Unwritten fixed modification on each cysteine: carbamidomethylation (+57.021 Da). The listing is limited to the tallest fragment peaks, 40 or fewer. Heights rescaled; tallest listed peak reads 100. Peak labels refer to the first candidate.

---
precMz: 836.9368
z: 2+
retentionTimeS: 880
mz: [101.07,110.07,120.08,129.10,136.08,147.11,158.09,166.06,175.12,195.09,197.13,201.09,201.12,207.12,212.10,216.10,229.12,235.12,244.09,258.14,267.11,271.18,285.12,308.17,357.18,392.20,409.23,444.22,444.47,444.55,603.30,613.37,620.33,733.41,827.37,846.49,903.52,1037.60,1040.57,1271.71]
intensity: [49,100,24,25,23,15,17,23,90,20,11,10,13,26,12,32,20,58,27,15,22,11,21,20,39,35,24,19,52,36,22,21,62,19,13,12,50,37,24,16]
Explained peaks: 175.12 = y1, 409.23 = y3, 620.33 = y5, 733.41 = y6, 846.49 = y7, 903.52 = y8, 1040.57 = y9, 229.12 = b2, 357.18 = b3, 827.37 = b7, 158.09 = y1-NH3, 392.20 = y3-NH3, 603.30 = y5-NH3, 201.12 = a2, 195.09 = internal HG, 207.12 = internal PH-CO, 212.10 = internal PN, 216.10 = internal DQ-CO, 235.12 = internal PH, 244.09 = internal DQ, 267.11 = internal EH, 308.17 = internal HGL, 101.07 = immonium Q, 110.07 = immonium H, 120.08 = immonium F
Ranked matches:
- LDQFEHGLIPNPHR (99%)
Theoretical neutral mass: 1671.8481 Da; Precursor error: +6.5 ppm; Matched intensity: 71%; Measured neutral mass: 1671.859 Da; Specificity: one end was not made by the enzyme; Order not fixed by the main ion series: L1-D2, F4-E5, P10-N11, P12-H13

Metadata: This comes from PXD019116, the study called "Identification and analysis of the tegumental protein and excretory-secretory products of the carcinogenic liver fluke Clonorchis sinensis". Organisms in this study: Rattus norvegicus and Clonorchis sinensis. Conditions of this sample: time: adult stage. Digested with trypsin. What were the spectra measured on? LTQ Orbitrap Elite.